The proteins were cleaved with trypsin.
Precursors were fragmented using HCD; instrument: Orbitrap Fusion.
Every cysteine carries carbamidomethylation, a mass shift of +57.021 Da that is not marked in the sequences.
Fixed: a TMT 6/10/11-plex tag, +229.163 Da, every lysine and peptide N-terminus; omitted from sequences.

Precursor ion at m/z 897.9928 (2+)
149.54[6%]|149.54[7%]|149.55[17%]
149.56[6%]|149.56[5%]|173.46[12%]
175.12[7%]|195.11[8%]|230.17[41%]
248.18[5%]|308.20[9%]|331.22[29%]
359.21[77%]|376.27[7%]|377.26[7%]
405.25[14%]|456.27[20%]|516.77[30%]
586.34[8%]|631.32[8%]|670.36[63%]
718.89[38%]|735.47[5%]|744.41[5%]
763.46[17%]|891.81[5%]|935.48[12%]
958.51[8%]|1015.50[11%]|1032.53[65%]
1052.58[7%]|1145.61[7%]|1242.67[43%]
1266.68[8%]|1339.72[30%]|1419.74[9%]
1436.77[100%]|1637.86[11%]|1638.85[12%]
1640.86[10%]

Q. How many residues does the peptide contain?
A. 14 residues.

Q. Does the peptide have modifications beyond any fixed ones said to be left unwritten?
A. No, there is none to report.

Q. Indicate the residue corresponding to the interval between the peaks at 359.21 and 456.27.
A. Taking the difference yields 97.06, in agreement with proline (P), residue mass 97.05.

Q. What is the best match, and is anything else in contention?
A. EPPPLPPNMTFGIR - very strong

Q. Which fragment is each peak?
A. 175.12 y1, 195.11 internal PP, 230.17 intact tag, 308.20 internal PPL, 331.22 a1, 359.21 b1, 405.25 internal PPPL, 456.27 b2, 516.77 y9^2, 670.36 y12^2, 718.89 y13^2, 763.46 b5, 935.48 y8, 1015.50 y9-NH3, 1032.53 y9, 1145.61 y10, 1242.67 y11, 1339.72 y12, 1419.74 y13-NH3, 1436.77 y13

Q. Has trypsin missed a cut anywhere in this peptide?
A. No missed sites.

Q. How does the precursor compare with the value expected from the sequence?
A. The error is +0.5 ppm, given a calculated m/z of 897.9923.